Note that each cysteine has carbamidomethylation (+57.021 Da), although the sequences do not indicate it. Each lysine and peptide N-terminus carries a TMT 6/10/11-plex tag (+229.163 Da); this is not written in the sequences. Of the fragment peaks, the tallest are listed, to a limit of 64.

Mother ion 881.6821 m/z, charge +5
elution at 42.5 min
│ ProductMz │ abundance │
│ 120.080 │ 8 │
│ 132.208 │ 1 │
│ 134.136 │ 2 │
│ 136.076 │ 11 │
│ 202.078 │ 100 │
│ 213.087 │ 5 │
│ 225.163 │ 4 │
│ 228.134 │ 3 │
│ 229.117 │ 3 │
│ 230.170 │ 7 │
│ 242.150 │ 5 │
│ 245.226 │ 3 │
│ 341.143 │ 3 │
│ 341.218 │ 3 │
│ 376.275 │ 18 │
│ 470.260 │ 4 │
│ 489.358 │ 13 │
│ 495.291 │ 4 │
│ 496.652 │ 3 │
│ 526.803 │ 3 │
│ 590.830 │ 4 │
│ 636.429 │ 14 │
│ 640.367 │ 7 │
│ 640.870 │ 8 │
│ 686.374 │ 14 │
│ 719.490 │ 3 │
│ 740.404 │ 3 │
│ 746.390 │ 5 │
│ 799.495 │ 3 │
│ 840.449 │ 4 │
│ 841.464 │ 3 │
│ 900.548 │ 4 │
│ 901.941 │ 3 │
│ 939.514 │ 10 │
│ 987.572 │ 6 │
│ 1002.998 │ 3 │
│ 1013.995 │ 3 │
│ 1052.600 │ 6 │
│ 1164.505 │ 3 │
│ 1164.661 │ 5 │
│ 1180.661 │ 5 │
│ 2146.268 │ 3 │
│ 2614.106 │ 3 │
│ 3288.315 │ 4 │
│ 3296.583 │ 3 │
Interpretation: EPVMPGVLQVEALAQTGGILVLASVPDPENYSTYFIK
How sure: 0.90
Modifications: only the fixed ones
Molecular formula: C197[13C]8H325N43[15N]2O59S
Monoisotopic mass: 4403.3744 Da
Mass error: -0.1 ppm
Intensity explained: 42%
Bonds covered: 11 of 36
Precursor neutral mass: 4403.374 Da
Peaks accounted for:
376.275	y1
489.358	y2
636.429	y3
799.495	y4
900.548	y5
987.572	y6
686.374	b4
840.449	b6
939.514	b7
1052.600	b8
1180.661	b9
228.134	GGI internal
341.143	PEN internal
341.218	VLQ internal
470.260	LQVE internal
495.291	PGVLQ internal
120.080	immonium F
136.076	immonium Y
230.170	cleaved tag

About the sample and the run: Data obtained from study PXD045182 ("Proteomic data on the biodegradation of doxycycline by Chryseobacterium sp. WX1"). The sample was prepared from Chryseobacterium sp. P567. Recorded for this sample: strain: WX1; material: cells; time: 24 h; medium: doxycycline degradation medium. The peptides come from proteins digested with trypsin. Fragmentation by HCD; spectra measured on Orbitrap Exploris 480.